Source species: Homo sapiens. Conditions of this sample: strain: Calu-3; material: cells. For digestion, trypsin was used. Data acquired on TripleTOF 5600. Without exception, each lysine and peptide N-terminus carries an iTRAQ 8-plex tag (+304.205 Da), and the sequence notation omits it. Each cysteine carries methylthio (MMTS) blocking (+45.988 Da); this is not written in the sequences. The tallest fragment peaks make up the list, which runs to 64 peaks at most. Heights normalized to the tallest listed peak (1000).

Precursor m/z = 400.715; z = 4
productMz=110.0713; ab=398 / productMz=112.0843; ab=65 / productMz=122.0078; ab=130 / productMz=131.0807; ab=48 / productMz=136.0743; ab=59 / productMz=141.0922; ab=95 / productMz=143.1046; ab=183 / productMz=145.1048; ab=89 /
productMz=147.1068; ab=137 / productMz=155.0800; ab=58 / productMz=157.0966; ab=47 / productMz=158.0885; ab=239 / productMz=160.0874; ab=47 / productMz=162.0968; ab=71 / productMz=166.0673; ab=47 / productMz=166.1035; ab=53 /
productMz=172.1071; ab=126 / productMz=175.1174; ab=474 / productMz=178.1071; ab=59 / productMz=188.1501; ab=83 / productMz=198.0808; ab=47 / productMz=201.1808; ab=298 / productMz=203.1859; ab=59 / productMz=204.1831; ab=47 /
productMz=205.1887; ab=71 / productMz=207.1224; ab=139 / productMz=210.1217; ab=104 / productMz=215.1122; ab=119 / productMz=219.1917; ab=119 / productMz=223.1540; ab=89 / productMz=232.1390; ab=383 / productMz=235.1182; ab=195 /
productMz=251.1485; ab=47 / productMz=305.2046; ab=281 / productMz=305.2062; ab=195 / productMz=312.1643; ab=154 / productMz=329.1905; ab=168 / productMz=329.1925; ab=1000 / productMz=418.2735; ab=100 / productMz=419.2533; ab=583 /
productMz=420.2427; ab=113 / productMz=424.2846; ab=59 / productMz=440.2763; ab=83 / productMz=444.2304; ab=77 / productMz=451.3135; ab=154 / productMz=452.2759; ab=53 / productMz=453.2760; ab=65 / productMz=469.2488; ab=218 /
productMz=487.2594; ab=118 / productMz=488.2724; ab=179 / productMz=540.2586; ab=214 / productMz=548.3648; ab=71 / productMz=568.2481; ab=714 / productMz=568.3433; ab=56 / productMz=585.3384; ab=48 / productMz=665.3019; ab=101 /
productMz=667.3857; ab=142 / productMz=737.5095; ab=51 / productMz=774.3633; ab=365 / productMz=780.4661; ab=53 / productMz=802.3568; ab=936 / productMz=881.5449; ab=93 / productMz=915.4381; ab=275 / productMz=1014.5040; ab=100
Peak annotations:
m/z 329.1925: y3
m/z 802.3568: b4
m/z 568.2481: b2
m/z 419.2533: b1
m/z 175.1174: y1
m/z 110.0713: Imm-H
m/z 232.1390: y2
m/z 774.3633: a4
m/z 915.4381: b5
m/z 158.0885: y1-17
m/z 469.2488: y5-18
m/z 540.2586: a2
m/z 235.1182: int PH
m/z 312.1643: y3-17
m/z 667.3857: y7-18
m/z 207.1224: int PH-28
m/z 215.1122: y2-17
m/z 487.2594: y5
m/z 665.3019: b3
m/z 1014.5040: b6
m/z 223.1540: int HI-28
m/z 155.0800: int PG
m/z 780.4661: y8-18
m/z 251.1485: int HI
m/z 157.0966: int VG
Best match: NCPHIVVGTPGR (confidence 0.99)
Modifications: only the fixed ones | Molecular formula: C61[13C]7H114N21[15N]O18S2 | Monoisotopic mass: 1598.8328 Da | Explained intensity: 65% | Backbone bonds with an ion: 10 of 11 | Organism: Homo sapiens | Order not shown by the fragments: G8-T9